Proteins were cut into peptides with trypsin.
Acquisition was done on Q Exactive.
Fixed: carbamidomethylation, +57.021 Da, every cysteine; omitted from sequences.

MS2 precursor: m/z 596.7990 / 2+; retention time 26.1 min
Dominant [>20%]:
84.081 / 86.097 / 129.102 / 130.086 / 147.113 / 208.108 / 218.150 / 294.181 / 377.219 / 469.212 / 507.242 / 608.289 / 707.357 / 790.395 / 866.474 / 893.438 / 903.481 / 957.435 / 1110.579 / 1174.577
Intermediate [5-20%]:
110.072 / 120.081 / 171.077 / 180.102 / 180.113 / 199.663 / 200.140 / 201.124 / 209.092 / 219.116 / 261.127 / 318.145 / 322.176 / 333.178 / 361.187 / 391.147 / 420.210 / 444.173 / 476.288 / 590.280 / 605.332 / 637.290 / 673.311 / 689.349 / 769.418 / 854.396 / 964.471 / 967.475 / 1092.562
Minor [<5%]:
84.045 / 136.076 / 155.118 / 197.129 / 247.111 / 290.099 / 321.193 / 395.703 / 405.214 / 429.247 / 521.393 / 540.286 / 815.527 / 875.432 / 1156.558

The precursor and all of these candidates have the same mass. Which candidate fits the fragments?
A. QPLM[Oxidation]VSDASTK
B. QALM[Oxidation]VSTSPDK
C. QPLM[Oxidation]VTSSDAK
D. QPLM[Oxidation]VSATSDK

C; QPLM[Oxidation]VTSSDAK. In terms of matched b and y ions, the counts are 6 for A, 1 for B, 9 for C and 6 for D.

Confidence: high
Fragment assignments:
mz,ion
147.113,y1
218.150,y2
333.178,y3
420.210,y4
507.242,y5
608.289,y6
707.357,y7
854.396,y8
967.475,y9
129.102,y1-18
130.086,y1-17
200.140,y2-18
201.124,y2-17
590.280,y6-18
689.349,y7-18
790.395,y8-64
903.481,y9-64
208.108,b2-18
209.092,b2-17
321.193,b3-18
322.176,b3-17
469.212,b4-17
957.435,b9-18
219.116,int. M[Oxidation]V-28
247.111,int. M[Oxidation]V
261.127,int. LM[Oxidation]
290.099,int. SSD
391.147,int. TSSD
84.045,imm. Q-17
84.081,imm. K-17
86.097,imm. L/I